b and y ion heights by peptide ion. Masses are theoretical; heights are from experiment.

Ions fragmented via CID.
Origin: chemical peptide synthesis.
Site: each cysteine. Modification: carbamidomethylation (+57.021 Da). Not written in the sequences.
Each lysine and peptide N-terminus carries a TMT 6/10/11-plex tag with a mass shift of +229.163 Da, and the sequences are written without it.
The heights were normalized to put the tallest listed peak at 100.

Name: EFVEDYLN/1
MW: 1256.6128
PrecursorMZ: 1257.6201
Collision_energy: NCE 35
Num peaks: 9
359.213 2 b1
506.281 9 b2
605.350 12 b3
734.392 18 b4
752.346 2 y6
849.419 97 b5
899.415 1 y7
1012.482 69 b6
1125.567 100 b7

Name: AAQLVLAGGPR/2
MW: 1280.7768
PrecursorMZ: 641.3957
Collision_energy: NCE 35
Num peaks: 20
229.130 4 y5²⁺
272.172 6 y2
301.207 51 b1
329.193 5 y3
372.244 38 b2
386.215 17 y4
457.252 27 y5
500.303 70 b3
570.336 42 y6
613.387 82 b4
669.404 50 y7
712.456 100 b5
782.488 55 y8
825.540 76 b6
896.577 60 b7
910.547 56 y9
953.598 33 b8
981.584 94 y10
1010.620 36 b9
1107.672 7 b10

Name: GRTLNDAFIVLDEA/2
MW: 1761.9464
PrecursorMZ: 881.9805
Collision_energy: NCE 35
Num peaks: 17
479.269 3 b7²⁺
544.340 3 b3
546.277 1 y5
552.804 16 b8²⁺
609.346 32 b9²⁺
657.424 1 b4
659.361 44 y6
715.422 19 b11²⁺
771.467 3 b5
772.935 100 b12²⁺
837.457 39 b13²⁺
886.494 8 b6
957.531 4 b7
1104.600 7 b8
1217.684 9 b9
1316.752 7 b10
1429.836 2 b11

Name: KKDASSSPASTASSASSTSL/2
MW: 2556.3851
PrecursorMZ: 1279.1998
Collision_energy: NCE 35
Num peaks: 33
565.283 1 y6
587.428 6 b1
739.347 2 y8
810.384 5 y9
823.988 11 b10²⁺
874.511 8 b11²⁺
910.030 17 b12²⁺
911.432 2 y10
944.686 30 b2
953.546 12 b13²⁺
997.062 24 b14²⁺
998.464 4 y11
1032.581 29 b15²⁺
1059.713 100 b3
1069.501 3 y12
1076.097 37 b16²⁺
1119.613 13 b17²⁺
1130.750 19 b4
1166.554 17 y13
1170.136 20 b18²⁺
1213.652 25 b19²⁺
1217.782 16 b5
1253.586 4 y14
1304.814 7 b6
1391.846 21 b7
1427.650 1 y16
1498.687 7 y17
1559.936 14 b9
1646.968 5 b10
1748.016 4 b11
1819.053 5 b12
1970.972 6 y19
1993.117 1 b14

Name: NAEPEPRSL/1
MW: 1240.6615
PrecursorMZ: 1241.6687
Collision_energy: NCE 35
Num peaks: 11
344.213 1 b1
415.250 5 b2
472.288 88 y4
544.293 33 b3
641.346 4 b4
698.383 100 y6
770.388 43 b5
827.426 3 y7
898.463 6 y8
1023.542 22 b7
1110.574 10 b8

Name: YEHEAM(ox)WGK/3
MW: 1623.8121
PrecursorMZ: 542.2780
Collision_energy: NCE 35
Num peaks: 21
310.192 3 y3²⁺
330.171 24 b3²⁺
376.276 16 y1
383.710 16 y4²⁺
394.692 40 b4²⁺
419.228 6 y5²⁺
430.211 87 b5²⁺
433.297 84 y2
483.749 3 y6²⁺
503.729 100 b6²⁺
522.276 15 b2
552.279 1 y7²⁺
596.768 24 b7²⁺
619.377 88 y3
625.279 10 b8²⁺
659.335 28 b3
766.412 16 y4
788.378 16 b4
837.449 7 y5
859.415 13 b5
1006.450 1 b6

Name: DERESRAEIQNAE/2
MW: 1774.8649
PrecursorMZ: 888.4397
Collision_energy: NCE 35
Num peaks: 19
345.197 7 b1
474.240 3 b2
601.802 4 b8²⁺
630.341 3 b3
651.823 16 y11²⁺
658.344 2 b9²⁺
716.345 100 y12²⁺
722.373 4 b10²⁺
759.383 6 b4
774.363 2 y7
779.395 9 b11²⁺
814.913 13 b12²⁺
846.415 1 b5
930.464 2 y8
1002.517 2 b6
1017.496 14 y9
1146.539 3 y10
1302.640 3 y11
1431.682 5 y12

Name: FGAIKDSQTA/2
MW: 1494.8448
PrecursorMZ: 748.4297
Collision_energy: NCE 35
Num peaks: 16
377.239 9 b1
434.260 5 b2
488.323 8 b5²⁺
505.297 10 b3
545.837 100 b6²⁺
589.353 13 b7²⁺
618.381 8 b4
653.382 55 b8²⁺
703.906 32 b9²⁺
878.478 11 y6
975.639 2 b5
991.562 7 y7
1062.599 3 y8
1090.666 2 b6
1119.621 15 y9
1177.698 1 b7

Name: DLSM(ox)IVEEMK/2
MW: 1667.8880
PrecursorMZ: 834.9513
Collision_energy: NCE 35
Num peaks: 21
345.197 71 b1
376.276 62 y1
458.281 50 b2
489.281 2 y6²⁺
507.316 82 y2
545.313 36 b3
562.798 1 y7²⁺
606.314 6 y8²⁺
636.359 86 y3
692.349 37 b4
765.401 84 y4
805.433 71 b5
864.470 100 y5
904.501 53 b6
977.554 51 y6
1033.544 45 b7
1124.589 14 y7
1162.586 39 b8
1211.621 27 y8
1293.627 25 b9
1324.705 20 y9

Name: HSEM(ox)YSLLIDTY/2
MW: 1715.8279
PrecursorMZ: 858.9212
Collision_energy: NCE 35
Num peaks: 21
283.129 2 y2
367.229 1 b1
398.156 2 y3
490.721 12 b6²⁺
511.240 3 y4
547.263 44 b7²⁺
583.304 2 b3
603.805 100 b8²⁺
624.324 6 y5
660.347 22 b9²⁺
717.860 58 b10²⁺
730.339 4 b4
737.408 4 y6
768.384 90 b11²⁺
824.440 1 y7
893.402 6 b5
980.435 8 b6
1093.519 28 b7
1206.603 36 b8
1319.687 17 b9
1434.714 3 b10

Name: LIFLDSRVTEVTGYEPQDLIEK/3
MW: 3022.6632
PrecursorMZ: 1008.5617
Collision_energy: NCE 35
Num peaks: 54
343.254 5 b1
376.276 15 y1
456.338 6 b2
505.318 12 y2
536.316 8 y7²⁺
537.829 2 b7²⁺
587.363 1 b8²⁺
600.837 1 y8²⁺
603.407 5 b3
618.402 10 y3
637.887 2 b9²⁺
702.408 5 b10²⁺
710.880 1 y10²⁺
716.491 5 b4
731.486 28 y4
751.943 7 b11²⁺
761.404 3 y11²⁺
802.466 6 b12²⁺
830.977 8 b13²⁺
831.518 65 b5
846.513 7 y5
875.459 3 y13²⁺
912.509 6 b14²⁺
918.550 6 b6
925.983 3 y14²⁺
974.572 15 y6
975.517 7 y15²⁺
977.030 71 b15²⁺
1025.557 2 b16²⁺
1071.625 36 y7
1074.651 4 b7
1089.586 5 b17²⁺
1097.084 100 y17²⁺
1147.099 32 b18²⁺
1154.597 3 y18²⁺
1173.719 2 b8
1200.667 7 y8
1203.641 9 b19²⁺
1211.139 2 y19²⁺
1260.183 6 b20²⁺
1274.767 1 b9
1284.673 11 y20²⁺
1324.705 10 b21²⁺
1341.215 16 y21²⁺
1363.731 3 y9
1403.810 3 b10
1420.752 4 y10
1502.878 4 b11
1521.800 3 y11
1603.926 1 b12
1620.868 3 y12
1660.947 2 b13
1824.010 1 b14
1953.053 6 b15